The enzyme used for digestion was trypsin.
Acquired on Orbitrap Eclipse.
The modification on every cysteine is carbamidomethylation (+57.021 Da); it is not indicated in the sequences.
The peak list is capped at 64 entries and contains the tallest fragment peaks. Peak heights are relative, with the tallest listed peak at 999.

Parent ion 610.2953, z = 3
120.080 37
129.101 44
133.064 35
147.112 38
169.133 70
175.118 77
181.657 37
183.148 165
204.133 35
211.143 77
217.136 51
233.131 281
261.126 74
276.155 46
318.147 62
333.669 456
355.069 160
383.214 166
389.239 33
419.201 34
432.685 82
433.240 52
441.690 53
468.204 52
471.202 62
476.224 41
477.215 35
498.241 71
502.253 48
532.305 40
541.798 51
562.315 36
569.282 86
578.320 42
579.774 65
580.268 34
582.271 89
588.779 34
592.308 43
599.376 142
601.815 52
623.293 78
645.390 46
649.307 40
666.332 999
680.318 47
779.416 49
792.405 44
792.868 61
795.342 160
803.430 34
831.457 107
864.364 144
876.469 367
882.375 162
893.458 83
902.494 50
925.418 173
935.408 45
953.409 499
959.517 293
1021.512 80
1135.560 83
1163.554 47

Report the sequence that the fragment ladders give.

At charge 3+, a precursor m/z of 610.2953 gives a neutral mass of 1827.864 Da.

y ladder from the C-terminus, baseline water + proton = 19.018:
y1 175.118: +156.100 = R
y3 383.214: +208.096 = perhaps A + H (order unknown)
y4 498.241: +115.027 = D
y5 569.282: +71.041 = A
y6 666.332: +97.050 = P
y7 779.416: +113.084 = L/I
y8 876.469: +97.053 = P
Delta mass, final y ion to intact peptide (MH+): 952.40 = a stretch of undetermined residues

Stepping through the b ions from the N-terminus, beginning from a proton (1.007):
b(n) 419.201: +418.194 = a stretch of undetermined residues
b(n) 476.224: +57.023 = G
b(n) 623.293: +147.069 = F
b(n) 680.318: +57.025 = G
b(n) 795.342: +115.024 = D
b(n) 882.375: +87.033 = S
b(n) 953.409: +71.034 = A
b(n) 1163.554: +210.145 = perhaps L/I + P (order unknown)

Putting the steps together: <418.194>GFGDSAPLPAD<208.096>R. This is not a full sequence. L is written for L/I.

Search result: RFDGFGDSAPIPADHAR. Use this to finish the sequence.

RFD accounts for the 418.194 gap (calc. 418.196).
HA accounts for the 208.096 gap (calc. 208.096).
Peptide mass: 1827.865 Da (calculated).

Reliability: 0.99
Peak assignments: y1 = 175.118 | y3 = 383.214 | y4 = 498.241 | y5 = 569.282 | y6 = 666.332 | y6++ = 333.669 | y7 = 779.416 | y8 = 876.469 | b3 = 419.201 | b4 = 476.224 | b5 = 623.293 | b6 = 680.318 | b7 = 795.342 | b8 = 882.375 | b8++ = 441.690 | b9 = 953.409 | b9++ = 477.215 | b11 = 1163.554 | b11++ = 582.271 | y6-NH3 = 649.307 | b8-H2O = 864.364 | b8-H2O++ = 432.685 | b9-H2O = 935.408 | b9-H2O++ = 468.204 | a9 = 925.418 | a11 = 1135.560 | internal-PI-CO = 183.148 | internal-PI = 211.143 | immonium F = 120.080
Likely also present: M[+15.9949]IGAGELVSAAGK [z=2] - y1 = 147.112 | y2 = 204.133 | b2 = 261.126 | b3 = 318.147 | y5 = 433.240 | y6 = 532.305 | y7 = 645.390 | y9 = 831.457 | y10 = 902.494 | y11 = 959.517